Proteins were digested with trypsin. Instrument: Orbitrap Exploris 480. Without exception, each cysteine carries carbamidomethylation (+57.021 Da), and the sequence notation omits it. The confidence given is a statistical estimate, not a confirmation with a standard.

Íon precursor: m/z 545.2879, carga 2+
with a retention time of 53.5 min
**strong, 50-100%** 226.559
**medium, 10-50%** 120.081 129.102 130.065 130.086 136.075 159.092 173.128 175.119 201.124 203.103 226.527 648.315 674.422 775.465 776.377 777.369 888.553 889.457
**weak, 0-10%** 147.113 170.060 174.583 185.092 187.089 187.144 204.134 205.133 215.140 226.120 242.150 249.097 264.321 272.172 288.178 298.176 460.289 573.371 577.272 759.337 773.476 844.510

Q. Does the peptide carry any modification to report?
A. No, there is none to report.

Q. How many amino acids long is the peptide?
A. The peptide has 9 residues.

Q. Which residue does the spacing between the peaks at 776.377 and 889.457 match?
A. The spacing comes out at 113.080. That corresponds to leucine or isoleucine (L/I), residue mass 113.084.

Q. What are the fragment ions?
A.
173.128 → a2+
776.377 → y6+
175.119 → y1+
648.315 → y5+
201.124 → b2+
889.457 → y7+
159.092 → imm W
759.337 → y6-NH3+
577.272 → y4+

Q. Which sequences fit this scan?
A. {"SLIQATWDR": 0.99}
Another precursor seems to contribute: TTLTTLALTR (2+, m/z 545.83): b2+ 203.103, y4+ 460.289, y5+ 573.371, y6+ 674.422, y7+ 775.465, y8+ 888.553